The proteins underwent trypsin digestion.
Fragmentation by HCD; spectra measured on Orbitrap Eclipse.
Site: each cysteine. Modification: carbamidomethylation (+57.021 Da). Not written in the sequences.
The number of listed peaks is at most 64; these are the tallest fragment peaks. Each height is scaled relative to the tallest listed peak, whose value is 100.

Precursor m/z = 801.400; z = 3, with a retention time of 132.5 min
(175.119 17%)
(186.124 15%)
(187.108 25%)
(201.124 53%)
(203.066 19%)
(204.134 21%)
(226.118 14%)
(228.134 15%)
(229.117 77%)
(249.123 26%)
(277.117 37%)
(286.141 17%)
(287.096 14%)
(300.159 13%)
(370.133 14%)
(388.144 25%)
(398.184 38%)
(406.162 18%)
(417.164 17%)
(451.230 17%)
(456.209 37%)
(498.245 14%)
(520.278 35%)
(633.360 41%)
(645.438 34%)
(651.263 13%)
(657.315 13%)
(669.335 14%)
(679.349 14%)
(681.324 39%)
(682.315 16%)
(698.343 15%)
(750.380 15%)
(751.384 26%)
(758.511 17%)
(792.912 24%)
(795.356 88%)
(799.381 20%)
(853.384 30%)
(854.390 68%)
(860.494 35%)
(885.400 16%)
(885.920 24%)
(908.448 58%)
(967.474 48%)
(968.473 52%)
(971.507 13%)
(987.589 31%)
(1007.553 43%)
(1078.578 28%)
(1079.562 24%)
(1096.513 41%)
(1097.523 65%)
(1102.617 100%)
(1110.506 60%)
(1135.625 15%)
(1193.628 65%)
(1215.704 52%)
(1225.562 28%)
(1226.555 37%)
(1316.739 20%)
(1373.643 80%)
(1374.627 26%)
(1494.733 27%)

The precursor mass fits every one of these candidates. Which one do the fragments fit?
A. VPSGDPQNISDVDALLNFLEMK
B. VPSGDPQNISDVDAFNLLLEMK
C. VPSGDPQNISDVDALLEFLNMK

B = VPSGDPQNISDVDAFNLLLEMK.

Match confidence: 98%
Peaks accounted for: 286.141 [internal-VDA], 417.164 [internal-SDVD], 456.209 [b5], 520.278 [y4], 633.360 [y5], 681.324 [b7], 795.356 [b8], 860.494 [y7], 908.448 [b9], 1007.553 [y8], 1078.578 [y9], 1110.506 [b11], 1193.628 [y10], 1494.733 [y13]